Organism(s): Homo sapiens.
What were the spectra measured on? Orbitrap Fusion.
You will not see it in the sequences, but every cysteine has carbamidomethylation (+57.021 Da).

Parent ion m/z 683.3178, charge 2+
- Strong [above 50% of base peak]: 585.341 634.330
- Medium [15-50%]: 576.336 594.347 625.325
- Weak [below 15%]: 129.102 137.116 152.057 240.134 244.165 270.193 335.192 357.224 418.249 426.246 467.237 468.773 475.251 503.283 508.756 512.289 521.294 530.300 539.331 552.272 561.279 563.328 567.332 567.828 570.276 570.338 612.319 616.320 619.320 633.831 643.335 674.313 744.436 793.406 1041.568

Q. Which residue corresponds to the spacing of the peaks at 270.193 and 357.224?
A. Peak-to-peak difference 87.031; matches serine (S), residue mass 87.032.

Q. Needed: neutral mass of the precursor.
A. The calculation (m/z − 1.00728) × 2 returns 1364.621 Da.

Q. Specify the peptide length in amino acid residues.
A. The peptide is 11 residues long.

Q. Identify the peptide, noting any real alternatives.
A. RLSS(+79.97)LRAS(+79.97)TSK (good, 90%); or RLSS(+79.97)LRASTS(+79.97)K (speculative, 5%)

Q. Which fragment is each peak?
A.
129.102: y1-H2O
270.193: b2
335.192: y3
357.224: b3
426.246: b4-H3PO4
467.237: b8-H3PO4++
475.251: y5-H3PO4
539.331: b5-H3PO4
561.279: b10-H3PO4++
619.320: b5-H2O
634.330: parent-H3PO4++
674.313: parent-H2O++
744.436: y7-H3PO4
793.406: b6

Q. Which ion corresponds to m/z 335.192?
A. Peak m/z 335.192 -> y3: the last 3 residues (TSK), charge 1+.